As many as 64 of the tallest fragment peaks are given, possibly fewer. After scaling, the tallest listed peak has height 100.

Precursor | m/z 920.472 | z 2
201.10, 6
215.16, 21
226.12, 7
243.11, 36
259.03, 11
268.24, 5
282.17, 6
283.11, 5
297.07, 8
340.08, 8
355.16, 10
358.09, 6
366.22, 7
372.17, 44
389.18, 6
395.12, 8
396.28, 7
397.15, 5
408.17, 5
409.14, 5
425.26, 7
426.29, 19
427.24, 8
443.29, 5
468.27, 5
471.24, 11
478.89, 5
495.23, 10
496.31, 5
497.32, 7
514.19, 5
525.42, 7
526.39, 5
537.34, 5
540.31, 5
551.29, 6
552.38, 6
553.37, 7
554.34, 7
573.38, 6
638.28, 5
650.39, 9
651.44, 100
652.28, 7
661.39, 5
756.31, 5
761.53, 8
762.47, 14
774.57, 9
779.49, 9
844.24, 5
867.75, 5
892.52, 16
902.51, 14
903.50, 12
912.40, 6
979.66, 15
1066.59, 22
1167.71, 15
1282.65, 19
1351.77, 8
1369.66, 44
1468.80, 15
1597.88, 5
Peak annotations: y2 +LK[+8.0142] = 268.24, y3 +S = 355.16, y4 +A = 426.29, y5 +Q = 554.34, y6 +P = 651.44, y7 +Q = 779.49, y8 +L = 892.52, y9 +S = 979.66, y10 +S = 1066.59, y11 +T = 1167.71, y12 +D = 1282.65, y13 +S = 1369.66, y14 +V = 1468.80, y15 +E = 1597.88, b2 +IE = 243.11, b3 +E = 372.17, b4 +V = 471.24, y4-H2O = 408.17, y5-NH3 = 537.34, y7-H2O = 761.53, y7-NH3 = 762.47, y13-H2O = 1351.77, b2-NH3 = 226.12, b5-H2O = 540.31, b7-H2O = 756.31, a2 = 215.16, a4 = 443.29, y6 M+1 = 652.28
Sequences that fit:
#1 IEEVSDTSSLQPQASLK[+8.0142] (firm)
Modified residues: a heavy SILAC label on K17
Share of listed intensity explained: 66%
Bonds covered: 14 of 16
Protein's organism: Homo sapiens
Order taken from the database: I1-E2, L16-K17

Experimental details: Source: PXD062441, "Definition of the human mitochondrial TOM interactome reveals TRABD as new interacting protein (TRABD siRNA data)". Taxon: Homo sapiens. Protein digestion was performed with trypsin. Note that the data were acquired on Orbitrap Ascend with HCD fragmentation. Expect fragment mass errors of up to 0.5 m/z.